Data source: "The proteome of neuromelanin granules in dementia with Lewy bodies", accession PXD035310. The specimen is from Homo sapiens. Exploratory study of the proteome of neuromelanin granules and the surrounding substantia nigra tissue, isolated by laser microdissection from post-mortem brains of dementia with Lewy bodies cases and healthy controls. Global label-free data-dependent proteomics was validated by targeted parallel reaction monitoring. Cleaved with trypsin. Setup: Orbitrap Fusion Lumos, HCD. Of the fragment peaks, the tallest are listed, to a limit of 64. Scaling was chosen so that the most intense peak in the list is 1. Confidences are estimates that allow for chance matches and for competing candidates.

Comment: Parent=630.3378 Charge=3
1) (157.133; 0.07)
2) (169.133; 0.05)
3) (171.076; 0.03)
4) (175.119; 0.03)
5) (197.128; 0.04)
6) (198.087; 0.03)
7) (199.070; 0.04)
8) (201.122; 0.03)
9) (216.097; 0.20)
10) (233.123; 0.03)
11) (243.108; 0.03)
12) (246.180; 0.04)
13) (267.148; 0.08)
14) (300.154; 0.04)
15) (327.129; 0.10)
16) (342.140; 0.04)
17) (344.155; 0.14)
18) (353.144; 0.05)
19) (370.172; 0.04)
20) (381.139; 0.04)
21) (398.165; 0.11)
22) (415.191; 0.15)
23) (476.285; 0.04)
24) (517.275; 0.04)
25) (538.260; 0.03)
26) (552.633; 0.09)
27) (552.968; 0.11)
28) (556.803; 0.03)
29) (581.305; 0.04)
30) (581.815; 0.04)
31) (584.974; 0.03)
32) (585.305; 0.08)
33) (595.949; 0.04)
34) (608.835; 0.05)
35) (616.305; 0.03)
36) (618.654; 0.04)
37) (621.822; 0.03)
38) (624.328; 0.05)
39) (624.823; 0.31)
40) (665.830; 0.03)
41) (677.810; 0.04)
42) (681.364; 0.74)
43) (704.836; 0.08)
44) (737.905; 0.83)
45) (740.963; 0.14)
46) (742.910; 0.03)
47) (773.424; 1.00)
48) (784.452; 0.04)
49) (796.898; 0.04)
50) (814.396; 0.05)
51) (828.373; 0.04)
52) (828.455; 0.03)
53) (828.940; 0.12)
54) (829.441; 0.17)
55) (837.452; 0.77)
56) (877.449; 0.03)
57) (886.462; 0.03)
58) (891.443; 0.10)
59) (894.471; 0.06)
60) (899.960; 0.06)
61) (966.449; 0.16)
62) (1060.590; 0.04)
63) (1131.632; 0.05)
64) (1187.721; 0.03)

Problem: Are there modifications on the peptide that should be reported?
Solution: Negative.

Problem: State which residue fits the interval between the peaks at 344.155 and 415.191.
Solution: The gap comes to 71.036. The residue that fits is alanine (A), residue mass 71.037.

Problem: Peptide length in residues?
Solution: A total of 16 residues.

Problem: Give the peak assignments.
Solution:
y1+ 175.12
y8++ 517.28
y9++ 581.31
y10++ 624.82
y11++ 681.36
y12++ 737.91
y13++ 773.42
y14++ 837.45
y15++ 894.47
b2+ 216.10
b3+ 344.16
b4+ 415.19
y10-NH3++ 616.31
y14-H2O++ 828.46
y14-NH3++ 828.94
b2-H2O+ 198.09
b2-NH3+ 199.07
b3-NH3+ 327.13
b4-NH3+ 398.17
precursor-H2O+++ 624.33
int LS 201.12
int NQ 243.11
y14-NH3++ isotope 829.44

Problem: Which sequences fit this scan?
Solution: TNQAILSQLYQSPNRR
Assignment confidence: 99%

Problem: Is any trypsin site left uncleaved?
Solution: 1 skipped, after R15.

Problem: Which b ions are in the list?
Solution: b2, b3 and b4.

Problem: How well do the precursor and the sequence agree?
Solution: Theoretical m/z 630.3378; mass error 0.0 ppm.

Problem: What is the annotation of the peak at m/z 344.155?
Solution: The ion observed at m/z 344.155 is b3+. It represents the first 3 residues (TNQ), charge 1+.